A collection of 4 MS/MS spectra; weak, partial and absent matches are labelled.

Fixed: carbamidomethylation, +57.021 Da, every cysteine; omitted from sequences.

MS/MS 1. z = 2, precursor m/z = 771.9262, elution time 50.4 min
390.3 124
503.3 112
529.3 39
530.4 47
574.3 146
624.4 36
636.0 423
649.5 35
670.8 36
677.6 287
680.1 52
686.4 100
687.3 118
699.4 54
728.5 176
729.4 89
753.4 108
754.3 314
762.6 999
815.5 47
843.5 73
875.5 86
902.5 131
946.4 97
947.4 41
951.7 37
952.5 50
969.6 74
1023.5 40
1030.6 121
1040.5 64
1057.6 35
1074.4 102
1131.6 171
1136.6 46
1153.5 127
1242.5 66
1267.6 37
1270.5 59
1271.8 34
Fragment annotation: y3 +NEK at 390.3 | y4 +I at 503.3 | y5 +A at 574.3 | y10 at 1057.6 | y10^2+ at 529.3 | b9 at 969.6 | b11 +AI at 1153.5 | b12 +N at 1267.6 | b9-H2O at 951.7 | prec-H2O^2+ at 762.6
Putative IDs: {"GELWLLLSGAINEK": "45%", "LRGEGAGSAVASRVGR": "5%"}

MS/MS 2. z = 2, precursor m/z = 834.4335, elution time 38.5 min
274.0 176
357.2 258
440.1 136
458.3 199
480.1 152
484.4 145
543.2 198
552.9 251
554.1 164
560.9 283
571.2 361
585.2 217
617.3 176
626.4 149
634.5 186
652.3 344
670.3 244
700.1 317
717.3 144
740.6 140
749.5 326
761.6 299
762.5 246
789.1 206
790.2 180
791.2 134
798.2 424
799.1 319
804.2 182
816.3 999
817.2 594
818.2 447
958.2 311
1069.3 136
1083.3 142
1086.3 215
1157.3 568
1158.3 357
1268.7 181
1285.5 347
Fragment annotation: y5 at 585.2 | y8 +NQM at 958.2 | y8^2+ at 480.1 | y9 +Q at 1086.3 | y10 +A at 1157.3 | y11 +Q at 1285.5 | y12^2+ +L at 700.1 | y13^2+ +V at 749.5 | b10 at 1083.3 | y9-NH3 at 1069.3 | y10 13C at 1158.3
Putative IDs: {"AVVLQAQNQMTEAHK": "99%"}
Molecular formula: C70H118N22O23S
Calculated mass: 1666.8461 Da
Protein's organism: Mus musculus

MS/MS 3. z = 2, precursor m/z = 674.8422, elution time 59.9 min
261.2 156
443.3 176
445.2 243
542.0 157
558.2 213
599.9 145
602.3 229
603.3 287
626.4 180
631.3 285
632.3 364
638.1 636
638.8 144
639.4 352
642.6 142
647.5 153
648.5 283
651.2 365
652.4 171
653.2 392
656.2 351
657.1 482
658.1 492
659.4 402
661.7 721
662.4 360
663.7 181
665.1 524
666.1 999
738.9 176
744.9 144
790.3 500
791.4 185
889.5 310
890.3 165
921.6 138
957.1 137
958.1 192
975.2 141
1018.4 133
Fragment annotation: y2 +NK at 261.2 | y4 +AL at 445.2 | y5 +L at 558.2 | y6 +T at 659.4 | y7 +M at 790.3 | y8 +V at 889.5 | prec-H2O^2+ at 666.1 | y8 13C at 890.3
Putative IDs: {"CGNQVMTLALNK": "99%"}
Molecular formula: C55H97N17O18S2
Calculated mass: 1347.6639 Da
Protein's organism: Mus musculus

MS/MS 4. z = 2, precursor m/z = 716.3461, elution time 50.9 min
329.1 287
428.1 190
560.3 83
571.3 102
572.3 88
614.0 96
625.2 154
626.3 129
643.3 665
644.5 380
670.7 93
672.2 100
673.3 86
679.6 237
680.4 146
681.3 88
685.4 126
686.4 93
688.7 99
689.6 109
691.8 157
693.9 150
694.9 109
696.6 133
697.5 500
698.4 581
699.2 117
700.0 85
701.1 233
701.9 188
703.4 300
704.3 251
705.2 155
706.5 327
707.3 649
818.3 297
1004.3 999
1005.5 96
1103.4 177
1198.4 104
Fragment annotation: y6 at 560.3 | y9 +NGS at 818.3 | y10 +W at 1004.3 | y11 +V at 1103.4 | b3 +CPA at 329.1 | b4 +V at 428.1 | b5 +W at 614.0 | prec-H2O^2+ at 707.3 | y10 13C at 1005.5
Putative IDs: {"CPAVWNGSGAVSAR": "90%"}
Molecular formula: C60H94N20O19S
Calculated mass: 1430.6725 Da
Protein's organism: Mus musculus

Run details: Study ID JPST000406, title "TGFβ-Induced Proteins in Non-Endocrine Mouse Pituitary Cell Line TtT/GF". The sample derives from Mus musculus. Protein cleavage by trypsin. The measurements were made on LTQ Orbitrap. MS2 resolution: low (0.5 m/z tolerance).